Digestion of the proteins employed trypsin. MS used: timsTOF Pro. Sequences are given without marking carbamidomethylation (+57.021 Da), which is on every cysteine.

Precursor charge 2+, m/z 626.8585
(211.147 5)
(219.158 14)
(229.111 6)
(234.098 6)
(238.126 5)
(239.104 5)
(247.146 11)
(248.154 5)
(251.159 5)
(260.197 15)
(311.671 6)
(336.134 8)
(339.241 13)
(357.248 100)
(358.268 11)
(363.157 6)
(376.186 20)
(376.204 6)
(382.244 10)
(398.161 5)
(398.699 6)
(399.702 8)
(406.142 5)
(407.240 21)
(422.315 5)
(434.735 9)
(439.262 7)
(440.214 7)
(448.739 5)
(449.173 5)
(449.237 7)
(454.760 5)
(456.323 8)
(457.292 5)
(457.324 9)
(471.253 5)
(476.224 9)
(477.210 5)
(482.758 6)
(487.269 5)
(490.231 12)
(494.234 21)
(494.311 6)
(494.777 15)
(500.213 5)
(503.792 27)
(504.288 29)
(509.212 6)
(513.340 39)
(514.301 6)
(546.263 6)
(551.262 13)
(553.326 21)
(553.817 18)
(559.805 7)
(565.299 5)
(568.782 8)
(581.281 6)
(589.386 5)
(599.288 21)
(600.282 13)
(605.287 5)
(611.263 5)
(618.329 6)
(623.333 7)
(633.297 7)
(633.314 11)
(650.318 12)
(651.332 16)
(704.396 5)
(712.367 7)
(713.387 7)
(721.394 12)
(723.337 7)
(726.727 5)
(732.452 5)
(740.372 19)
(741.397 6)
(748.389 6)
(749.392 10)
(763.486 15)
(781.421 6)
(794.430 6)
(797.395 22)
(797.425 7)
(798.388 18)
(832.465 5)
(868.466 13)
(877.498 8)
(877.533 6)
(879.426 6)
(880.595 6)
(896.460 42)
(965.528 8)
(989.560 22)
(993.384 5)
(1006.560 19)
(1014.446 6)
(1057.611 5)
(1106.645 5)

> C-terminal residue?
The residue is lysine (K).

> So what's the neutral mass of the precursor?
Computed: 1251.702 Da. Method: (m/z − 1.00728) × 2.

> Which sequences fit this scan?
1. FVENHIGVPIK 99%

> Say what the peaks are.
247.146: b2; 260.197: y2; 339.241: y3-H2O; 357.248: y3; 376.186: b3; 382.244: y7++; 407.240: int. HIGV; 439.262: y8++; 440.214: b8-NH3++; 448.739: b8++; 456.323: y4; 490.231: b4; 494.234: int. ENHI; 494.777: y9-H2O++; 503.792: y9++; 504.288: y9++ iso1; 513.340: y5; 553.326: y10++; 723.337: b6-NH3; 740.372: b6; 763.486: y7; 797.395: b7; 868.466: a8; 877.533: y8; 879.426: b8-NH3; 896.460: b8; 989.560: y9-NH3; 1006.560: y9

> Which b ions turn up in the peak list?
b2, b3, b4, b6, b7 and b8.

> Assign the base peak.
Assignment for m/z 357.248: y3, i.e. the last 3 residues (PIK), charge 1+.